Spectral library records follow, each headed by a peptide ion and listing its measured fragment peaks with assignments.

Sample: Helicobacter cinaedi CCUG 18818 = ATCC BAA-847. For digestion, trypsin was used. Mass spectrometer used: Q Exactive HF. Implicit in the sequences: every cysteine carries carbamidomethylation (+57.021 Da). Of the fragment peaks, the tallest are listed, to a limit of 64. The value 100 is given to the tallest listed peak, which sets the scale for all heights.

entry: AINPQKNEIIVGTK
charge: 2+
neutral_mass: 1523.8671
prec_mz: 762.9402
masses: [101.071,129.102,130.086,136.076,147.113,157.133,175.119,185.129,187.070,216.098,226.119,228.134,248.160,260.197,287.171,288.118,299.137,299.171,304.005,305.181,317.145,354.215,357.140,361.149,370.247,371.230,374.166,392.175,404.250,467.186,468.176,475.288,485.201,503.211,517.331,556.326,576.337,596.336,604.856,605.347,613.858,616.296,630.418,662.369,670.880,697.422,710.385,744.381,745.385,747.336,759.460,823.462,824.446,842.440,873.504,895.473,904.876,922.530,1001.596,1008.539,1080.603,1129.665,1226.708,1340.752]
heights: [12,43,19,63,30,76,21,50,20,18,35,11,17,20,11,23,10,31,26,79,18,18,16,13,10,13,10,14,55,10,11,15,23,28,22,13,28,14,13,14,100,16,15,14,34,11,20,10,12,15,13,26,13,18,49,21,12,15,60,26,10,11,74,11]
assignment: ["imm. Q","y1-H2O+","y1-NH3+",null,"y1+","a2+",null,"b2+",null,null,"PQ internal","IN internal","y2+",null,"y3-H2O+",null,null,"b3+",null,"y3+",null,"PQK internal",null,null,null,"y7-H2O++",null,null,"y4+",null,null,null,null,null,"y5+","y10-H2O++",null,null,"y11-H2O++","y11-NH3++","y11++",null,"y6+","y12-NH3++","y12++",null,"PQKNEI internal",null,null,null,"y7+",null,null,null,"y8+",null,null,null,"y9+","b9+",null,"y10+","y11+","y12+"]
Probability: 99%

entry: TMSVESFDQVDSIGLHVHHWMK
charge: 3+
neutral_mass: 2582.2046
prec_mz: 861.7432
masses: [110.071,120.081,129.102,147.113,157.097,159.112,187.108,199.180,205.100,213.609,226.118,227.175,233.096,243.108,258.146,262.119,276.156,286.151,298.213,302.118,304.016,314.145,320.127,340.161,357.187,373.188,385.182,387.187,390.213,405.196,456.221,457.223,464.229,476.235,477.240,485.288,497.218,503.298,547.273,548.275,568.258,585.258,586.269,601.290,619.315,644.263,697.300,715.307,738.348,837.417,843.406,844.420,897.431,974.472,1010.497,1018.482,1106.544,1144.570,1220.653,1310.556,1311.560,1333.716,1344.698,1459.710]
heights: [8,19,41,15,59,23,13,20,44,15,9,32,30,9,10,16,13,9,22,31,20,15,14,14,13,11,25,20,14,12,13,17,10,19,31,16,8,46,14,24,13,9,26,17,19,8,9,17,11,11,9,22,12,14,8,10,21,16,100,11,16,9,9,10]
assignment: ["imm. H","imm. F","y1-H2O+","y1+",null,null,null,null,"a2+",null,null,null,"b2+",null,"SIG internal",null,null,null,null,"b3-H2O+",null,null,"b3+",null,null,null,null,null,null,null,null,null,"y3+",null,null,null,null,null,null,null,null,null,null,"y4+",null,null,null,null,"y5+","y6+",null,null,null,"y7+",null,"y17++",null,"y9+",null,null,null,null,"y11+","y12+"]
Probability: 99%